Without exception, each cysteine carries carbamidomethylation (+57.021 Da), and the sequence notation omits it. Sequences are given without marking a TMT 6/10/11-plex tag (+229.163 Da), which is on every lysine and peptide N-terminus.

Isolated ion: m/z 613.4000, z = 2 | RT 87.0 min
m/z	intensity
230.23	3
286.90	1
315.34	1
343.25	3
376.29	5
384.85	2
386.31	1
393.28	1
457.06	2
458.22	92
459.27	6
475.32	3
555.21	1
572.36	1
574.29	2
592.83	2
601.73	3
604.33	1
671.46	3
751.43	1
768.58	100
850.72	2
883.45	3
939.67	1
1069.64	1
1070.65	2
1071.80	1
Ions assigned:
ion	m/z
y1	376.29
y2	475.32
y4	671.46
y5	768.58
y6	883.45
b1	343.25
b2	458.22
b2 M+1	459.27
Proposed peptide: LDPPVVK (99%)
Modified residues: only the fixed ones
Precursor mass error: +0.6 ppm
Protein: Glycine--tRNA ligase 1 (PAPYR_6672, A0ABQ8UJW9)

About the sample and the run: This one is from Paratrimastix pyriformis. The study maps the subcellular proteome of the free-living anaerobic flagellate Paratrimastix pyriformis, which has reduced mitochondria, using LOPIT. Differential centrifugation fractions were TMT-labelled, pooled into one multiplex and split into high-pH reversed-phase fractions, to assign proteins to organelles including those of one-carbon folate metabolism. Digested with trypsin. The fragmentation method was CID, and the measurements were made on Orbitrap Fusion. Fragment m/z values are accurate only to about 0.5.